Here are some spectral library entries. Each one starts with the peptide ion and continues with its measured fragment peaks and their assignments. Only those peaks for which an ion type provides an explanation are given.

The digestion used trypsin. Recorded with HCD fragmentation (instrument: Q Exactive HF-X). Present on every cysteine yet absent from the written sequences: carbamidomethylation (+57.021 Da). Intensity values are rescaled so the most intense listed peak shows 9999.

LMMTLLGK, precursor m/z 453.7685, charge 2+
[104.0547,1011][imm M] [129.1043,688][y1-H2O] [147.1148,530][y1] [204.1372,2470][y2] [217.1400,9999][a2] [245.1352,2682][b2] [317.2226,2805][y3] [328.1735,2058][internal-MTL-H2O]
[346.1834,1657][internal-MTL] [430.3087,1274][y4] [445.2560,919][precursor-NH3²⁺] [531.3567,2756][y5] [644.3868,796][y6-H2O] [662.3995,9823][y6] [793.4413,3945][y7]
Certainty: high, 99%